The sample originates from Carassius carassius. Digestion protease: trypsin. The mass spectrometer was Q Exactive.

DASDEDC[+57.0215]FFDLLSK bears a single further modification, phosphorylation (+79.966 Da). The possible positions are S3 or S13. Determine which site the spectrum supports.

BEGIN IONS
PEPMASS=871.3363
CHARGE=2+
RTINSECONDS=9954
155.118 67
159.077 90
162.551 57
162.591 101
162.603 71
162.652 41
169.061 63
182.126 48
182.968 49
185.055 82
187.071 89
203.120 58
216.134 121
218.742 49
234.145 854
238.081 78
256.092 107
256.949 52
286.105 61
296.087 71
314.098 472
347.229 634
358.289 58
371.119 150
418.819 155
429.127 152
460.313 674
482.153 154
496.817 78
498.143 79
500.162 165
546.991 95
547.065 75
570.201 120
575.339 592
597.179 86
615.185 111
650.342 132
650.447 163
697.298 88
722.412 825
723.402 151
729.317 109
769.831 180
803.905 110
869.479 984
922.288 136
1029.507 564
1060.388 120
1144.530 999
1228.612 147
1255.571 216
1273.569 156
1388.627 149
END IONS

The assignment to S3 agrees with y2+ at 234.145, y7+ at 869.479 and y9+ at 1144.530, while the assignment to S13 does not. The modification is on S3: DAS[+79.9663]DEDC[+57.0215]FFDLLSK.

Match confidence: very high
Interpreted peaks: a2+ 159.077, b2-H2O+ 169.061, b2+ 187.071, y2-H2O+ 216.134, y2+ 234.145, b3-H3PO4+ 256.092, y3+ 347.229, b4-H3PO4+ 371.119, y4+ 460.313, b5-H3PO4+ 500.162, internal-DC[+57.0215]FF 570.201, y5+ 575.339, b6-H3PO4+ 615.185, y6+ 722.412, y12-H3PO4++ 729.317, y7+ 869.479, b8-H3PO4+ 922.288, y8+ 1029.507, y9+ 1144.530, y10-H2O+ 1255.571, y10+ 1273.569